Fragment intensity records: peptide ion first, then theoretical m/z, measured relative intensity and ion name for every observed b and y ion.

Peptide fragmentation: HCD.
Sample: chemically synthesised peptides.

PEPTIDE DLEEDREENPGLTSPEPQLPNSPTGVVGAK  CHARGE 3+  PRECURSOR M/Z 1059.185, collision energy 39
147.113; 11 (y1)
218.150; 8 (y2)
229.118; 12 (b2)
275.171; 31 (y3)
358.161; 6 (b3)
364.719; 1 (y8 2+)
374.240; 38 (y4)
473.308; 6 (y5)
487.203; 3 (b4)
513.783; 5 (y11 2+)
530.330; 18 (y6)
570.325; 4 (y12 2+)
614.260; 2 (b10 2+)
631.377; 6 (y7)
642.771; 6 (b11 2+)
682.880; 3 (y14 2+)
728.430; 46 (y8)
758.332; 8 (b6)
815.462; 26 (y9)
887.374; 7 (b7)
929.505; 12 (y10)
1016.417; 24 (b8)
1026.558; 100 (y11)
1130.460; 64 (b9)
1139.642; 15 (y12)
1284.534; 23 (b11)
1364.753; 13 (y14)
1397.618; 10 (b12)
1498.666; 3 (b13)
1585.698; 5 (b14)
1590.849; 3 (y16)
1811.793; 4 (b16)

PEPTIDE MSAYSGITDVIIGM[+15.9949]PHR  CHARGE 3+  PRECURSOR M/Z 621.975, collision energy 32
175.119; 19 (y1)
205.119; 3 (y3 2+)
219.080; 27 (b2)
290.117; 28 (b3)
307.147; 3 (y5 2+)
363.689; 10 (y6 2+)
409.231; 42 (y3)
420.231; 4 (y7 2+)
469.766; 4 (y8 2+)
527.279; 4 (y9 2+)
556.266; 14 (y4)
577.803; 6 (y10 2+)
597.234; 5 (b6)
613.287; 100 (y5)
706.372; 12 (y13 2+)
710.318; 8 (b7)
726.372; 91 (y6)
787.903; 5 (y14 2+)
839.456; 61 (y7)
866.938; 5 (y16 2+)
926.392; 15 (b9)
938.524; 16 (y8)
1025.461; 6 (b10)
1053.551; 22 (y9)
1138.545; 3 (b11)
1154.599; 33 (y10)
1324.704; 7 (y12)
1411.736; 5 (y13)

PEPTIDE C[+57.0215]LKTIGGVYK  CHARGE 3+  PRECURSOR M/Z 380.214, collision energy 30
147.113; 41 (y1)
205.126; 4 (y3 2+)
233.637; 4 (y4 2+)
252.136; 3 (b4 2+)
274.122; 20 (b2)
310.176; 95 (y2)
402.217; 14 (b3)
409.245; 13 (y3)
433.261; 3 (y8 2+)
466.266; 22 (y4)
503.265; 48 (b4)
523.287; 100 (y5)
636.372; 8 (y6)
730.392; 5 (b7)
737.419; 13 (y7)

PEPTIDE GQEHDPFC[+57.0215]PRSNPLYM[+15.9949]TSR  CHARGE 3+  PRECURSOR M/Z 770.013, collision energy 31
175.119; 7 (y1)
186.087; 20 (b2)
315.130; 4 (b3)
452.189; 15 (b4)
567.216; 48 (b5)
669.335; 7 (y11 2+)
673.297; 2 (y5)
713.302; 4 (b12 2+)
749.350; 83 (y12 2+)
811.337; 2 (b7)
818.370; 7 (b14 2+)
822.885; 4 (y13 2+)
871.411; 100 (y14 2+)
883.434; 4 (y7)
928.925; 24 (y15 2+)
971.368; 4 (b8)
997.454; 11 (y16 2+)
1061.975; 7 (y17 2+)

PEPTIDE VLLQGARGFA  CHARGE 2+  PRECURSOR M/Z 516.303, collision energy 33
213.160; 83 (b2)
237.123; 1 (y2)
326.244; 8 (b3)
353.685; 7 (y7 2+)
410.227; 12 (y8 2+)
450.246; 3 (y4)
454.302; 1 (b4)
466.769; 2 (y9 2+)
521.283; 6 (y5)
578.305; 90 (y6)
706.363; 81 (y7)
738.462; 1 (b7)
795.484; 2 (b8)
819.447; 100 (y8)
932.531; 14 (y9)

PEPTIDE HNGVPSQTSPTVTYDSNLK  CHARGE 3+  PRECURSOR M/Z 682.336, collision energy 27
147.113; 12 (y1)
252.109; 4 (b2)
253.130; 8 (b5 2+)
408.199; 56 (b4)
411.199; 20 (b8 2+)
454.715; 8 (b9 2+)
461.272; 12 (y4)
569.293; 80 (y10 2+)
576.299; 12 (y5)
592.284; 8 (b6)
612.809; 4 (y11 2+)
720.342; 20 (b7)
739.362; 32 (y6)
821.390; 24 (b8)
840.410; 68 (y7)
908.422; 44 (b9)
939.478; 20 (y8)
1040.526; 12 (y9)
1137.579; 100 (y10)
1224.611; 12 (y11)
1325.658; 8 (y12)